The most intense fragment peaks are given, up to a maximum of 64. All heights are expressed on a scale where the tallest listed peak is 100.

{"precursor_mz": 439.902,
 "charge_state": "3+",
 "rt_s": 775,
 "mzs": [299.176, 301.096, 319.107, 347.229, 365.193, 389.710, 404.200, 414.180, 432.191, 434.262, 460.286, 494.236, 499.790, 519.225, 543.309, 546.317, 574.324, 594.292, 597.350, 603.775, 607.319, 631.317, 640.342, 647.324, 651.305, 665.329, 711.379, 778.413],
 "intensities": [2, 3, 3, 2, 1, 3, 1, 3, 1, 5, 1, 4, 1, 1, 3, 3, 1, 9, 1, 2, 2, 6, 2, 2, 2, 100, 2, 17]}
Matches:
1) HQVELANELHK: good, 90%
Mods: none | Elemental formula: C57H92N18O18 | Source protein: Chromosome partition protein Smc (smc, Q1D2R5) | Position in protein: 956-966 | Neutral mass: 1316.684 Da
Peaks accounted for: 365.19 [b(3)], 494.24 [b(4)], 607.32 [b(5)], 640.34 [y(5)], 711.38 [y(6)]
Apparently also in the isolation window: VIAC(+57.02)SLSK (2+, m/z 439.25): 347.23 [y(3)], 434.26 [y(4)], 594.29 [y(5)], 665.33 [y(6)], 778.41 [y(7)]

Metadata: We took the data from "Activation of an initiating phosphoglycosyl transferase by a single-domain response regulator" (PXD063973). Sampled organism(s): Myxococcus xanthus DK 1622. Sample conditions: strain: DK1622 background; material: cells. Digestion: trypsin. Tandem mass spectra were obtained on Orbitrap Exploris 480 by means of HCD fragmentation.